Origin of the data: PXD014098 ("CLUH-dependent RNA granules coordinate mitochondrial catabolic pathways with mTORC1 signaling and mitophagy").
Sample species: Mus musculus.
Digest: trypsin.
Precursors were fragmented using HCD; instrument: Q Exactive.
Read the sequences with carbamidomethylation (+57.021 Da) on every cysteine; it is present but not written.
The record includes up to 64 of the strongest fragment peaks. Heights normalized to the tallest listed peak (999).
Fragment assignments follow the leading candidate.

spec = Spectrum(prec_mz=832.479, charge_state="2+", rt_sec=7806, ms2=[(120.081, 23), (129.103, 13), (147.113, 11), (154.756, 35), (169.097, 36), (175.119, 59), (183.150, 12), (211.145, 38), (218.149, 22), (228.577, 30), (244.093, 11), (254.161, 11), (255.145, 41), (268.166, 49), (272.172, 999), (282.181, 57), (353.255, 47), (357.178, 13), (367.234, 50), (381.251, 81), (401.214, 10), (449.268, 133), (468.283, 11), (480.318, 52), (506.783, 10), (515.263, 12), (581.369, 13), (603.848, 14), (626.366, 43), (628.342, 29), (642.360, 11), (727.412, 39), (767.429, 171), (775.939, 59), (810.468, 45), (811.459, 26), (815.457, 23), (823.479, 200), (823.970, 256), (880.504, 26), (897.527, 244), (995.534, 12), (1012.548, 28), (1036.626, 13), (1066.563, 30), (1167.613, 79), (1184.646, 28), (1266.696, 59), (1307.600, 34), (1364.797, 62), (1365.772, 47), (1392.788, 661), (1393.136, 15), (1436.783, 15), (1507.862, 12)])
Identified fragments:
m/z 175.12: y1
m/z 272.17: y2
m/z 401.21: y3
m/z 515.26: y4
m/z 628.34: y5
m/z 897.53: y7
m/z 449.27: y7(2+)
m/z 1012.55: y8
m/z 506.78: y8(2+)
m/z 1184.65: y10
m/z 642.36: y11(2+)
m/z 727.41: y13(2+)
m/z 775.94: y14(2+)
m/z 211.15: b2
m/z 282.18: b3
m/z 381.25: b4
m/z 480.32: b5
m/z 581.37: b6
m/z 767.43: b8
m/z 1036.63: b10
m/z 1392.79: b13
m/z 254.16: y2-H2O
m/z 255.15: y2-NH3
m/z 995.53: y8-NH3
m/z 1066.56: y9-NH3
m/z 1167.61: y10-NH3
m/z 1266.70: y11-NH3
m/z 1436.78: y13-NH3
m/z 183.15: a2
m/z 353.26: a4
m/z 1364.80: a13
m/z 823.48: parent-H2O(2+)
m/z 823.97: parent-NH3(2+)
m/z 169.10: internal PA
m/z 244.09: internal NE
m/z 268.17: internal PAV
m/z 357.18: internal LNE
m/z 367.23: internal PAVV
m/z 468.28: internal PAVVT
Proposed peptide: LPAVVTADLRLNEPR (confidence 0.99)
Formula: C73H126N22O22; Calculated mass: 1662.9417 Da; Explained intensity: 90%; Bonds covered: 13 of 14